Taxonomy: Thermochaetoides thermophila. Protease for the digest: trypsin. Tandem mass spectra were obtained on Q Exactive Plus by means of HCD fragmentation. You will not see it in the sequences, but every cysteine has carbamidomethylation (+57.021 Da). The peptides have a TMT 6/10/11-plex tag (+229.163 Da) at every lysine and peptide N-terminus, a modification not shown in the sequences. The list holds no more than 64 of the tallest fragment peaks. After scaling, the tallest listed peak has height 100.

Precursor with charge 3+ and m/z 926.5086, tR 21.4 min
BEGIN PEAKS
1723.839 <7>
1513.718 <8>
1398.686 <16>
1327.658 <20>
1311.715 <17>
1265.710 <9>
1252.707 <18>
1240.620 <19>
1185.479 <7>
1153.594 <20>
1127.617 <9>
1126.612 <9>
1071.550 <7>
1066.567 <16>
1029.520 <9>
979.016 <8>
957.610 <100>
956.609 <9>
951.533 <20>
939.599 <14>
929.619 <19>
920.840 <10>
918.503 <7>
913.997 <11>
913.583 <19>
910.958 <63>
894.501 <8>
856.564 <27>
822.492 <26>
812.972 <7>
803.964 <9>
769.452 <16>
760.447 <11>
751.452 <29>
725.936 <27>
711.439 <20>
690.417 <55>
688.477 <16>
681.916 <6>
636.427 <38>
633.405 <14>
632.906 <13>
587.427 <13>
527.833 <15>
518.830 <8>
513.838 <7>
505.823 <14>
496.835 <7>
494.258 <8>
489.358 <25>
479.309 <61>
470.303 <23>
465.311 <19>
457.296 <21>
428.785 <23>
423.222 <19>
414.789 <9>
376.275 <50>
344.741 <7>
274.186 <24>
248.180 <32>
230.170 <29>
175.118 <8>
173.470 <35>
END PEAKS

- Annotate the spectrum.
  y1 +K: 376.275
y2 +I: 489.358
y3 +F: 636.427
y4 +D: 751.452
y5 +A: 822.492
y6 +E: 951.533
y7 +D: 1066.567
y8 +S: 1153.594
y9 +S: 1240.620
y10 +S: 1327.658
y11 +A: 1398.686
y12 +N[+0.9840]: 1513.718
y15²⁺ +PPI: 910.958
b1 +K: 587.427
b2 +T: 688.477
b2²⁺: 344.741
b4 +PA: 856.564
b4²⁺: 428.785
b5 +T: 957.610
b5²⁺: 479.309
b6²⁺ +P: 527.833
b8²⁺ +PI: 632.906
b9²⁺ +N[+0.9840]: 690.417
b10²⁺ +A: 725.936
b11²⁺ +S: 769.452
b12²⁺ +S: 812.972
b14²⁺ +SD: 913.997
b17²⁺ +EAD: 1071.550
b5-H2O: 939.599
b5-H2O²⁺: 470.303
b6-H2O²⁺: 518.830
b11-H2O²⁺: 760.447
b12-H2O²⁺: 803.964
a5: 929.619
prec-NH3³⁺: 920.840
int PPIN[+0.9840]: 423.222
int PPIN[+0.9840]A: 494.258
whole tag: 230.170
b8²⁺+i: 633.405

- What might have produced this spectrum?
  KTPATPPIN[+0.9840]ASSSDEADFIK
Probability correct: 99%

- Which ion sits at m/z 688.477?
  The peak at m/z 688.477 is the ion b2, which here means the first 2 residues (KT), charge 1+.

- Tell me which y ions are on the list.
  y1, y2, y3, y4, y5, y6, y7, y8, y9, y10, y11, y12 and y15.